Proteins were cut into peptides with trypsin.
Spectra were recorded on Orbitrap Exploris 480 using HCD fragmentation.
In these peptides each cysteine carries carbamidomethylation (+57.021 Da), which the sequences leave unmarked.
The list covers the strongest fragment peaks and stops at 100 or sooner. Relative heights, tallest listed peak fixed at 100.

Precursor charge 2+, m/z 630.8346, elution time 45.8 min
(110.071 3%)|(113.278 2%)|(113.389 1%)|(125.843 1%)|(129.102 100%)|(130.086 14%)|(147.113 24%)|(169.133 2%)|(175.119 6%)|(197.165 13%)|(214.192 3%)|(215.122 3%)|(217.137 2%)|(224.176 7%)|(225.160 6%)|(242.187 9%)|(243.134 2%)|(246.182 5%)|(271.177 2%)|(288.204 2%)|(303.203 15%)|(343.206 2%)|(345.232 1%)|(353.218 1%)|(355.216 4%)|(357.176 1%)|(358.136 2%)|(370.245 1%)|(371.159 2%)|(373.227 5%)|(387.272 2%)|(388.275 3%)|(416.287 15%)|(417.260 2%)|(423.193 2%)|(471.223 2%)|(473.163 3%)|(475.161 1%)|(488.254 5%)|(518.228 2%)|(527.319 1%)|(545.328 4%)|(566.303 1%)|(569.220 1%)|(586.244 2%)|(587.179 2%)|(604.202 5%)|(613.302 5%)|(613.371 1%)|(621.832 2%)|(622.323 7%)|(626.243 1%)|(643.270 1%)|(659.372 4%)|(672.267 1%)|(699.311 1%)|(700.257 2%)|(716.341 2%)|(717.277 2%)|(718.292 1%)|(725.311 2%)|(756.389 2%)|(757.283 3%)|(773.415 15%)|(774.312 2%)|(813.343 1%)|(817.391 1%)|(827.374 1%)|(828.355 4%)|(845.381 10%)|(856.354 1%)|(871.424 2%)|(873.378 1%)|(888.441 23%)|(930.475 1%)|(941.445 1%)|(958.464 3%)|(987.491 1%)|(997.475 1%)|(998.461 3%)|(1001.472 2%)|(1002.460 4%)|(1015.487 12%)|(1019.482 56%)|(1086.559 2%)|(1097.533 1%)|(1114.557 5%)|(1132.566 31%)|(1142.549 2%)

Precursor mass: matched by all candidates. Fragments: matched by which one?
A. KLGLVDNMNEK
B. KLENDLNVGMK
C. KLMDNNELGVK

Answer: C, KLMDNNELGVK. Per candidate, the matched b and y ions number 5 for A, 5 for B and 19 for C.

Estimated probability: 0.99
Marked peaks:
129.102	y1-H2O
130.086	y1-NH3
147.113	y1
214.192	a2
224.176	b2-H2O
225.160	b2-NH3
242.187	b2
243.134	EL internal
246.182	y2
303.203	y3
345.232	a3
355.216	b3-H2O
357.176	NEL internal
358.136	NNE internal
373.227	b3
416.287	y4
423.193	b7^2
471.223	b4-NH3
473.163	DNNE internal
475.161	MDNN internal
488.254	b4
527.319	y5-H2O
545.328	y5
621.832	precursor-H2O^2
622.323	precursor-NH3^2
659.372	y6
699.311	b6-NH3
716.341	b6
756.389	y7-NH3
773.415	y7
817.391	a7
827.374	b7-H2O
828.355	b7-NH3
845.381	b7
888.441	y8
930.475	a8
941.445	b8-NH3
958.464	b8
987.491	a9
997.475	b9-H2O
998.461	b9-NH3
1001.472	y9-H2O
1002.460	y9-NH3
1015.487	b9
1019.482	y9
1086.559	a10
1097.533	b10-NH3
1114.557	b10
1132.566	y10